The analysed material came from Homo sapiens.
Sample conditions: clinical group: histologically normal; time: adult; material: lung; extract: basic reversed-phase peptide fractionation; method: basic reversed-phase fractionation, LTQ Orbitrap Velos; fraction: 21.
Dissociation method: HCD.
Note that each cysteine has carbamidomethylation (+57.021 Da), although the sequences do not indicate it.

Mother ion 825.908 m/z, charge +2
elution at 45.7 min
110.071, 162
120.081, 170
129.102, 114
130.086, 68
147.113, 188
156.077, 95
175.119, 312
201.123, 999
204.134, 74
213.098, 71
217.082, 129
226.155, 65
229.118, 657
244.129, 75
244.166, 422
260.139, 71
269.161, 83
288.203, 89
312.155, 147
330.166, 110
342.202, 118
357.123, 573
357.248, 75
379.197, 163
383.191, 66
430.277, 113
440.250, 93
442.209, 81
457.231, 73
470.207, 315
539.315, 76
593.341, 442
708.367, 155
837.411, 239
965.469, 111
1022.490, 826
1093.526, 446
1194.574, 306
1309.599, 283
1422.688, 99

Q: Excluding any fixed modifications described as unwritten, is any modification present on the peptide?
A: Negative.

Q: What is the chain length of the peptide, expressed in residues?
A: Number of residues: 15.

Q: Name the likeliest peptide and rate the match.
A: DILDTAGQEDYAAIR
Reliability: 0.99
Alternative assignments: n/a

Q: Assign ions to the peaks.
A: {"y1": 175.119, "a2": 201.123, "int DT": 217.082, "b2": 229.118, "y2": 288.203, "int LDT-H2O": 312.155, "int LDT": 330.166, "b3": 342.202, "y4": 430.277, "b4": 457.231, "y5": 593.341, "y6": 708.367, "y7": 837.411, "y8": 965.469, "y9": 1022.490, "y10": 1093.526, "y11": 1194.574, "y12": 1309.599, "y13": 1422.688}

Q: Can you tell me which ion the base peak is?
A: Identity of m/z 201.123: a2 - the first 2 residues (DI), charge 1+, minus CO.

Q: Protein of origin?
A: Ras-related protein Ral-A (RALA, P11233), residues 65 to 79 (not unique: other genes encoding it, 1).

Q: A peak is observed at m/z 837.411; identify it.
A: The ion observed at m/z 837.411 is y7. It represents the last 7 residues (EDYAAIR), charge 1+.

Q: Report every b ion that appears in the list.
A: b2, b3 and b4.